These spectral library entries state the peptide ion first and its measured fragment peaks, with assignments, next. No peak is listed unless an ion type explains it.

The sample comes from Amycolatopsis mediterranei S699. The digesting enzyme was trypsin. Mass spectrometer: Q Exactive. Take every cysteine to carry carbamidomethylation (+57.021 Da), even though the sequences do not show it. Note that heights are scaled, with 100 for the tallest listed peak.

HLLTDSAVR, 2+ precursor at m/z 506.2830
72.081 <12> [imm V]
86.097 <36> [imm L/I]
110.071 <100> [imm H]
158.092 <4> [y1-17]
159.076 <4> [internal-SA]
175.119 <25> [y1]
223.155 <67> [a2]
251.150 <64> [b2]
346.223 <11> [b3-18]
364.234 <4> [b3]
432.256 <22> [y4]
547.281 <4> [y5]
648.331 <13> [y6]
649.332 <24> [b6-18]
667.338 <10> [b6]
761.415 <30> [y7]
874.500 <8> [y8]
Confidence: very strong

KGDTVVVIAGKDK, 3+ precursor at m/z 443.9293
129.102 <95> [y1-18]
130.087 <15> [y1-17]
147.112 <24> [y1]
186.123 <22> [b2]
257.160 <11> [internal-AGK]
262.140 <21> [y2]
301.148 <17> [b3]
372.185 <19> [internal-AGKD]
447.255 <42> [y4]
483.257 <21> [b5-18]
501.266 <56> [b5]
518.293 <100> [y5]
572.342 <13> [a6]
582.322 <12> [b6-18]
600.333 <79> [b6]
631.375 <70> [y6]
699.403 <54> [b7]
730.443 <29> [y7]
Confidence: very strong